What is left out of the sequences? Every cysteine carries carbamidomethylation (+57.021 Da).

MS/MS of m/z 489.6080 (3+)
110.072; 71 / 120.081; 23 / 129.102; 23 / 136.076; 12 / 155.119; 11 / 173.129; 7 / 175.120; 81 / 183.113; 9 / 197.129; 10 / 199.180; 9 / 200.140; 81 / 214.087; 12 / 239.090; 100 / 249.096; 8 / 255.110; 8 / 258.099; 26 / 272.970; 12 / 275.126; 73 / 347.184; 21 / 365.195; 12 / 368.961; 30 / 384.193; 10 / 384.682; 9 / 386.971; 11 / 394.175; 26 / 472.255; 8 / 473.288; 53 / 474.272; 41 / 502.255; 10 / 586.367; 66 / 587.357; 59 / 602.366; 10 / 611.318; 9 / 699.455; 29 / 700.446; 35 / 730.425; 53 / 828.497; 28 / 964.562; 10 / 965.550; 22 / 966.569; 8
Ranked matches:
#1 NIHHHQ(+0.98)ILAINR (confidence 0.60)
#2 NIHHHQILAIN(+0.98)R (confidence 0.35)
Protein match: S1 RNA-binding domain-containing protein 1 (SRBD1, Q8N5C6)
Location: 430-441
Species: Homo sapiens
Neutral mass: 1465.802 Da
Peak annotations (top candidate):
ion	m/z
y1	175.120
y4	473.288
y5	586.367
y6	699.455
y7	828.497
y8	965.550
b3	365.195
b4	502.255
b6²⁺	384.682
b3-H2O	347.184
a2	200.140
internal HH	275.126
H immonium	110.072

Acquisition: Source organism: Homo sapiens. The protease used was trypsin. The fragmentation method was HCD.